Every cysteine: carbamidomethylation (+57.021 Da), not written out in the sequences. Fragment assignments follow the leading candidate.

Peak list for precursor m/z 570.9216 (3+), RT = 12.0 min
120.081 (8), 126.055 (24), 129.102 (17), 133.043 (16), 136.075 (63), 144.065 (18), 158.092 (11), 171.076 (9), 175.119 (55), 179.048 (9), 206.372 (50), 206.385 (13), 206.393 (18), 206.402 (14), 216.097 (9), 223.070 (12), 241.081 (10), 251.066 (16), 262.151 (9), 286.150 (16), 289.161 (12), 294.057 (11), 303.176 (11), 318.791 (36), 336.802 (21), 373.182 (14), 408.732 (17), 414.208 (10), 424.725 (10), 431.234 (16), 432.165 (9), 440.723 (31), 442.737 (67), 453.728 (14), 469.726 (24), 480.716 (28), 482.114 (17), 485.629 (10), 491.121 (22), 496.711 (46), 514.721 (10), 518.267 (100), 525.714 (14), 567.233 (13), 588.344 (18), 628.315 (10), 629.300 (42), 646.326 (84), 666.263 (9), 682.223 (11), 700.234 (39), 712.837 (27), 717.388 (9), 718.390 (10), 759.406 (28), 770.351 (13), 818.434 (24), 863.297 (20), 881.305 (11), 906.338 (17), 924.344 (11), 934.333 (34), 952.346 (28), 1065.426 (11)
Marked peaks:
y1+ +R: 175.119
y2+ +Q: 303.176
y3+ +Q: 431.234
y4+ +S: 518.267
y5+ +Q: 646.326
y6+ +L: 759.406
y11++: 712.837
y12++ +D: 770.351
b6+: 881.305
b7+ +A: 952.346
b8+ +L: 1065.426
y1-NH3+: 158.092
y2-NH3+: 286.150
y3-NH3+: 414.208
y5-H2O+: 628.315
y5-NH3+: 629.300
b5-H2O+: 700.234
b6-H2O+: 863.297
b7-H2O+: 934.333
a1+: 144.065
a7+: 924.344
QS internal: 216.097
CDR internal: 432.165
immonium C(cam): 133.043
immonium Y: 136.075
Peptide call: [Acetyl]-EDCDRYALQSQQR 0.90
Mods: acetylation on the N-terminus
Formula: C68H107N23O27S
Theoretical neutral mass: 1709.7427 Da
Precursor error: +0.1 ppm
Matched intensity: 49%
Species: Mus musculus
Neutral mass: 1709.743 Da

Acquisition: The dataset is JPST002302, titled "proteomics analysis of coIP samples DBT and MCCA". The sample analysed here came from Mus musculus. Recorded for this sample: genotype: wild type; treatment: IgG control pull-down. Enzyme used for proteolysis: trypsin. How were the spectra acquired? On Q Exactive, using HCD.